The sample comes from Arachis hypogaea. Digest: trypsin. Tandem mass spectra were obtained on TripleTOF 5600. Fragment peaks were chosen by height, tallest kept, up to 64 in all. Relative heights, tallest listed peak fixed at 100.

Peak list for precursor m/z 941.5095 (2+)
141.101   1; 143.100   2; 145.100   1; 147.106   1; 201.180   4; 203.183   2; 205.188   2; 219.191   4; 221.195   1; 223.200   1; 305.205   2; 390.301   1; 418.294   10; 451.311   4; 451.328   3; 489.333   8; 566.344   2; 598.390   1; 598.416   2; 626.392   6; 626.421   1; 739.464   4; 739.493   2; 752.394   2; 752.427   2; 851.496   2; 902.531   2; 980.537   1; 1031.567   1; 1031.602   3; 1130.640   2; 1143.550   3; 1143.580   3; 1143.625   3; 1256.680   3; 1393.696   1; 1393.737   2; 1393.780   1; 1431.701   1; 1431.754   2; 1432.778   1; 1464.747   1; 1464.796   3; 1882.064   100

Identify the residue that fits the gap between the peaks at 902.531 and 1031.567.
Gap: 129.036 | Match: glutamate (E) | Residue mass: 129.043

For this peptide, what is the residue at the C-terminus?
Residue: lysine (K).

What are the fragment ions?
451.311 = y(1) +K[iTRAQ8plex], 566.344 = y(2) +D, 980.537 = y(6), 1143.580 = y(7) +Y, 1256.680 = y(8) +L, 1393.737 = y(9) +H, 1464.747 = y(10) +A, 418.294 = b(1) +[iTRAQ8plex]-L, 489.333 = b(2) +A, 626.392 = b(3) +H, 739.464 = b(4) +L, 902.531 = b(5) +Y, 1031.567 = b(6) +E, 1130.640 = b(7) +V, 1431.754 = b(10) +GED, 390.301 = a(1), 598.390 = a(3)

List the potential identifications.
{"[iTRAQ8plex]-LAHLYEVGEDK[iTRAQ8plex]": "near certain, 99%"}

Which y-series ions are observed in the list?
y1, y2, y6, y7, y8, y9 and y10.

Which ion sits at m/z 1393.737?
The peak at m/z 1393.737 belongs to y(9), i.e. the last 9 residues (HLYEVGEDK), charge 1+.

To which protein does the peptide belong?
Alpha-mannosidase (Ahy_B08g089041, A0A444XWI3), residues 962 to 972; it is shared, with other genes numbering 1.

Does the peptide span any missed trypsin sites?
Count: 0.